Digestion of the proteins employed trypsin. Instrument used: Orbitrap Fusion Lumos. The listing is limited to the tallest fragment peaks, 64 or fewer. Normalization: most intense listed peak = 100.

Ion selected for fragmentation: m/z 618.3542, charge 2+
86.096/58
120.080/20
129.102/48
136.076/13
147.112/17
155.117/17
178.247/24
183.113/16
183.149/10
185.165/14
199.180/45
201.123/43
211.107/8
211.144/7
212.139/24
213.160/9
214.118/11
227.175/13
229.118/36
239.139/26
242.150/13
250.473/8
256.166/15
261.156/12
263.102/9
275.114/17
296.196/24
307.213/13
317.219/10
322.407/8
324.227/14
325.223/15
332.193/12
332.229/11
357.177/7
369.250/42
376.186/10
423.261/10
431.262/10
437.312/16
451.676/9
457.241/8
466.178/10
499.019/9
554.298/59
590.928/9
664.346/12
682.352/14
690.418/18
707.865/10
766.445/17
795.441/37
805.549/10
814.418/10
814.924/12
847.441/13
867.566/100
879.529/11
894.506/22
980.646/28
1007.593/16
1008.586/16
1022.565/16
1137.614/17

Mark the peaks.
  147.112 y1
  457.241 y3
  554.298 y4
  682.352 y5
  795.441 y6
  894.506 y7
  1007.593 y8
  229.118 b2
  129.102 y1-H2O
  211.107 b2-H2O
  423.261 b4-H2O
  201.123 a2
  86.096 Imm-L/I
  120.080 Imm-F
  136.076 Imm-Y

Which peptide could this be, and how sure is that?
EVIVIQPYFK
P(correct): 99%
Likely interfering peptide: LIVNNYEELASYLGKK [z=3] - b2 227.175, y3 332.229, y7 766.445, y8 879.529, y10 1137.614